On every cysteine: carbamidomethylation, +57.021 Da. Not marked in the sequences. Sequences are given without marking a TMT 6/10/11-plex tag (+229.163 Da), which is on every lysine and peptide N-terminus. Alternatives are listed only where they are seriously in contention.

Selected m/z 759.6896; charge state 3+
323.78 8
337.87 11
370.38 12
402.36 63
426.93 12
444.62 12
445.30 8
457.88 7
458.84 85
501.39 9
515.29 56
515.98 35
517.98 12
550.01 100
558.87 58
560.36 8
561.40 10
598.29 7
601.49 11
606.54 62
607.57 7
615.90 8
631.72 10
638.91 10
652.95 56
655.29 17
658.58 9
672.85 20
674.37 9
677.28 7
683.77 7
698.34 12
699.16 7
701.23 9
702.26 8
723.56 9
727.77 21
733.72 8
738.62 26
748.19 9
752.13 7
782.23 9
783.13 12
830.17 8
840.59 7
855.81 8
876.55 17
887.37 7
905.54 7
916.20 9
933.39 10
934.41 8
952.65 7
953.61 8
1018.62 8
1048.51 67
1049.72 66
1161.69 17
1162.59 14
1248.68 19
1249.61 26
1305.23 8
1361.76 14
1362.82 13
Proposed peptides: {"M(ox)CHEILSIN(deam)GYDEFFR": "secure, 98%"}
Molecular formula: C98[13C]4H150N23[15N]O31S2; Theoretical neutral mass: 2276.0445 Da; Precursor mass error: +1.1 ppm; Bond coverage: 10 of 15; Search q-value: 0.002; Protein: Ubiquitinconjugating enzyme subfamily protein (PAPYR_6789, A0ABQ8UK41); Protein's organism: Paratrimastix pyriformis
Matched peaks:
m/z 598.29: y4
m/z 876.55: y6
m/z 933.39: y7
m/z 1048.51: y8
m/z 1161.69: y9
m/z 1248.68: y10
m/z 1361.76: y11
m/z 674.37: b3
m/z 337.87: b3^2+
m/z 402.36: b4^2+
m/z 458.84: b5^2+
m/z 515.29: b6^2+
m/z 558.87: b7^2+
m/z 783.13: b11^2+
m/z 840.59: b12^2+
m/z 606.54: b8-18^2+
m/z 1162.59: y9 iso1
m/z 1362.82: y11 iso1

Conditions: Organism(s): Paratrimastix pyriformis. Sample conditions: material: cells; tmt channels: differential centrifugation subcellular fractions (LOPIT). The proteins had been digested by trypsin. Instrument used: Orbitrap Fusion. Fragmentation used: CID. Fragment masses are of low resolution, good to about 0.5 m/z.